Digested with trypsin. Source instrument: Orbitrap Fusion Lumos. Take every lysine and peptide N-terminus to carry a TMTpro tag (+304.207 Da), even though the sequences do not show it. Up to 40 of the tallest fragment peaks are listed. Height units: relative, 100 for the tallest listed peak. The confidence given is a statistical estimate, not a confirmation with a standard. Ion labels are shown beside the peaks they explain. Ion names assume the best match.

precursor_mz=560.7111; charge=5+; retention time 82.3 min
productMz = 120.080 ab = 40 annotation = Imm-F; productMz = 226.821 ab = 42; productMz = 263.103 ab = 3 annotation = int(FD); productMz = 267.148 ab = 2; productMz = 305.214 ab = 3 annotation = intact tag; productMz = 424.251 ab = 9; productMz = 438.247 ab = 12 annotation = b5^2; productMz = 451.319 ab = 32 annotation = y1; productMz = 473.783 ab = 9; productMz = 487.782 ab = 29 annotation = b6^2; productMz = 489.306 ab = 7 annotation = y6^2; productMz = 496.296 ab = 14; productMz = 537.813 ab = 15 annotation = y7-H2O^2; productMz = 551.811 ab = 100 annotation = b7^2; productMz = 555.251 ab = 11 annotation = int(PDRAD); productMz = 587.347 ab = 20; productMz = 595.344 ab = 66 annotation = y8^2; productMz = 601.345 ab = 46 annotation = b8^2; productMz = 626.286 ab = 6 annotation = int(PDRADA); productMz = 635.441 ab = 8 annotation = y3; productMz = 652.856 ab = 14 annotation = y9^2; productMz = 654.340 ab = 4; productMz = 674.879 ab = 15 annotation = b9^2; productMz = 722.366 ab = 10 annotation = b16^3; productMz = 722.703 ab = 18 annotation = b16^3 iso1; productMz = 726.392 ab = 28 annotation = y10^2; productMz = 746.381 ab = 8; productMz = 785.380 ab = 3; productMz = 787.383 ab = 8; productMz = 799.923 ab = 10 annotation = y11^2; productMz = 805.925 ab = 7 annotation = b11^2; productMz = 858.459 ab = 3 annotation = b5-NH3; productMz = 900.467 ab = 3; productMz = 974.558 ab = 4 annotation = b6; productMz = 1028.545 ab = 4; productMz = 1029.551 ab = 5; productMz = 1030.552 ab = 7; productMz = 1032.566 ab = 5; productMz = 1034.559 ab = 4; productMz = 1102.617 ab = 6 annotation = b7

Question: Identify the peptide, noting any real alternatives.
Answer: DREGIVQVFFDPDRADALK
Match probability: 0.99
Alternatives: none found

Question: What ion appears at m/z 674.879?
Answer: Peak m/z 674.879 -> b9^2: the first 9 residues (DREGIVQVF), charge 2+.

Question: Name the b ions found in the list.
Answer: b5, b6, b7, b8, b9, b11 and b16.